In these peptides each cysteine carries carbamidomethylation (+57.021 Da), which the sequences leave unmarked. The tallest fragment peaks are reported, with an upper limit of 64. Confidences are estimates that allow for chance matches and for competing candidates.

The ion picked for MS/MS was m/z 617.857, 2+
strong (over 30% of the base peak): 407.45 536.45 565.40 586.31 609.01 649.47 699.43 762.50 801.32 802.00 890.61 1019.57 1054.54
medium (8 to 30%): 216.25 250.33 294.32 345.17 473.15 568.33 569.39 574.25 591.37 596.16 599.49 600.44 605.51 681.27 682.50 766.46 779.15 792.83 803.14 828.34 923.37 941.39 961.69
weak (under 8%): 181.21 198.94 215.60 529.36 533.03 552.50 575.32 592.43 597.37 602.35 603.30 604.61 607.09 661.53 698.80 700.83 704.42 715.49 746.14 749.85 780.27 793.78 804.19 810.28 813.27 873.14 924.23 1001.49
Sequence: SQEQILEILR(+6)
Probability: 99%
Modifications: a heavy SILAC label on R10; Calculated monoisotopic mass: 1233.7024 Da; Share of listed intensity explained: 63%; Backbone bonds with an ion: 9 of 9; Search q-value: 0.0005; Neutral mass: 1233.699 Da; Residues whose order the peaks leave open: none
Fragment ions: 181.21 (y1+), 198.94 (b2-NH3+), 216.25 (b2+), 294.32 (y2+), 345.17 (b3+), 407.45 (y3+), 473.15 (b4+), 536.45 (y4+), 568.33 (b5-H2O+), 569.39 (b5-NH3+), 574.25 (y9++), 586.31 (b5+), 609.01 (prec-H2O++), 649.47 (y5+), 681.27 (b6-H2O+), 699.43 (b6+), 762.50 (y6+), 810.28 (b7-H2O+), 828.34 (b7+), 890.61 (y7+), 923.37 (b8-H2O+), 924.23 (b8-H2O+ isotope), 941.39 (b8+), 1001.49 (y8-H2O+), 1019.57 (y8+), 1054.54 (b9+)

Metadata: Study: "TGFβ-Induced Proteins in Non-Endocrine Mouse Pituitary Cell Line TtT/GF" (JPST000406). The sample material stems from Mus musculus. Proteolytic enzyme: trypsin. Instrument of acquisition: LTQ Orbitrap. Fragment tolerance: 0.5 m/z.